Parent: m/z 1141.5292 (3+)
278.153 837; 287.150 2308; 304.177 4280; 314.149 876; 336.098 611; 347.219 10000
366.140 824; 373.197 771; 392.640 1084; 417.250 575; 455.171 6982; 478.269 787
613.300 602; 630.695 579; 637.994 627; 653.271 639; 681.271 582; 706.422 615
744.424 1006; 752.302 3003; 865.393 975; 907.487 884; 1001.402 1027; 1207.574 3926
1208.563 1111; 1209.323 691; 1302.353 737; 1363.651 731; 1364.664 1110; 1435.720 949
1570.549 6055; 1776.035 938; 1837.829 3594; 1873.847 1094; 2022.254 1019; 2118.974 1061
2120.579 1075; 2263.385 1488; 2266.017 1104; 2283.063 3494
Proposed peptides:
* FRC[Trioxidation]PEALFQPSFLGMESAGVHETTFNSIMK (confidence 40%)
* anything else (confidence 60%)
Measured neutral mass: 3421.566 Da
Interpreted peaks:
278.153 837 <y2>; 287.150 2308 <b2-NH3>; 304.177 4280 <b2>; 314.149 876 <unassigned>; 336.098 611 <unassigned>; 347.219 10000 <unassigned>
366.140 824 <unassigned>; 373.197 771 <unassigned>; 392.640 1084 <unassigned>; 417.250 575 <unassigned>; 455.171 6982 <b3>; 478.269 787 <y4>
613.300 602 <unassigned>; 630.695 579 <unassigned>; 637.994 627 <unassigned>; 653.271 639 <a5>; 681.271 582 <b5>; 706.422 615 <unassigned>
744.424 1006 <unassigned>; 752.302 3003 <b6>; 865.393 975 <b7>; 907.487 884 <unassigned>; 1001.402 1027 <unassigned>; 1207.574 3926 <y10>
1208.563 1111 <unassigned>; 1209.323 691 <unassigned>; 1302.353 737 <unassigned>; 1363.651 731 <unassigned>; 1364.664 1110 <unassigned>; 1435.720 949 <unassigned>
1570.549 6055 <unassigned>; 1776.035 938 <unassigned>; 1837.829 3594 <unassigned>; 1873.847 1094 <unassigned>; 2022.254 1019 <unassigned>; 2118.974 1061 <unassigned>
2120.579 1075 <unassigned>; 2263.385 1488 <unassigned>; 2266.017 1104 <unassigned>; 2283.063 3494 <y21>

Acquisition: Sampled organism(s): Schistosoma mansoni. Proteins were cut into peptides with trypsin.